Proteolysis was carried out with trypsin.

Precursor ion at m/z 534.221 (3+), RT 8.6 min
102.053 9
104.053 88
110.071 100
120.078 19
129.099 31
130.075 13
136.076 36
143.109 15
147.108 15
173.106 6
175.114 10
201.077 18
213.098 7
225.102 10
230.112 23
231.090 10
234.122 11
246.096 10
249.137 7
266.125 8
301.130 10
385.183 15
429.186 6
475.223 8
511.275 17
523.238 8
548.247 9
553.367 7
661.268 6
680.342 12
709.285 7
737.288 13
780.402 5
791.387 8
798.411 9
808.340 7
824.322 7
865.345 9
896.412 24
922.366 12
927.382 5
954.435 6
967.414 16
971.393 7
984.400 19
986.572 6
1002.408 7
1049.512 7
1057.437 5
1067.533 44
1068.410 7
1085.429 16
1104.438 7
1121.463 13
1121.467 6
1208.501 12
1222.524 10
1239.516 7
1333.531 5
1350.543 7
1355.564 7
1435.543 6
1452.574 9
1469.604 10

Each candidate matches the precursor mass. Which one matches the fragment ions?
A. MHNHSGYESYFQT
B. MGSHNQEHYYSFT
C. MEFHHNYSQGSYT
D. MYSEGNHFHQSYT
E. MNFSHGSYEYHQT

Final answer: E, MNFSHGSYEYHQT.

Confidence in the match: 99%
Peak identities:
mz,ion
102.053,y1-18
104.053,M immonium
110.071,H immonium
136.076,Y immonium
230.112,y2-18
266.125,internal HQ
301.130,internal YH
385.183,y3
429.186,internal YHQ
548.247,y4
927.382,y7
984.400,y8
1104.438,y9-17
1121.463,y9
1208.501,y10
1355.564,y11
1452.574,y12-17
1469.604,y12